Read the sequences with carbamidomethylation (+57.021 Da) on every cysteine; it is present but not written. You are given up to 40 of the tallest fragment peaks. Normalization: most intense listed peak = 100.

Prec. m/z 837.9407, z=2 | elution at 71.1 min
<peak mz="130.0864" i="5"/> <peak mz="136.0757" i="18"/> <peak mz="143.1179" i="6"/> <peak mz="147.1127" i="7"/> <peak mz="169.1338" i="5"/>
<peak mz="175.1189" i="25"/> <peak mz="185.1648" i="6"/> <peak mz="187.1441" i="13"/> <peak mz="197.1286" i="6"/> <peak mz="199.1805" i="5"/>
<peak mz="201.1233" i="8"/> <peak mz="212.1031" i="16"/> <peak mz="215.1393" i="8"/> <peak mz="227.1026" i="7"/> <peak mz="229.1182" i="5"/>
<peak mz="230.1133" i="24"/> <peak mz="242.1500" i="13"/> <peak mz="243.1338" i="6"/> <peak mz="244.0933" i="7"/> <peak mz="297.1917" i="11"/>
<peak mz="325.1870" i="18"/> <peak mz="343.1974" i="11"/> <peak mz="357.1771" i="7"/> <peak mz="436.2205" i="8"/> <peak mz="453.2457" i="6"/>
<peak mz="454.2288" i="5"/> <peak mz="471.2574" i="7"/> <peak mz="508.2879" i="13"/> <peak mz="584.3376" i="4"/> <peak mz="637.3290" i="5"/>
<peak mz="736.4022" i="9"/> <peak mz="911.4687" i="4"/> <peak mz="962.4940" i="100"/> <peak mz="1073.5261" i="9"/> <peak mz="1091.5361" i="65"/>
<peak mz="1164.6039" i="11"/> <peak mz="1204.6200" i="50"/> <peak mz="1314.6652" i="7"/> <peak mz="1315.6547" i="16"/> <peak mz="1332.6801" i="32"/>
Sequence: GATIQIEPEVEGYLR
Conf.: 0.99
Modifications: none | Chemical formula: C74H119N19O25 | Calculated mass: 1673.8625 Da | Share of listed intensity explained: 86% | Bond coverage: 9 of 14 | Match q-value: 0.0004
Peak assignments: {"136.0757": "Imm-Y", "175.1189": "y1", "187.1441": "int TI-CO", "197.1286": "int TI-H2O", "201.1233": "int EV-CO", "212.1031": "b3-H2O", "215.1393": "int TI", "227.1026": "int EP", "229.1182": "int EV", "230.1133": "b3", "242.1500": "int IQ", "243.1338": "int IE", "325.1870": "b4-H2O", "343.1974": "b4", "453.2457": "b5-H2O", "454.2288": "b5-NH3", "471.2574": "b5", "508.2879": "y4", "584.3376": "b6", "637.3290": "y5", "736.4022": "y6", "962.4940": "y8", "1073.5261": "y9-H2O", "1091.5361": "y9", "1204.6200": "y10", "1314.6652": "y11-H2O", "1315.6547": "y11-NH3", "1332.6801": "y11"}

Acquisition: Proteins were digested with trypsin. Instrument for these spectra: Q Exactive.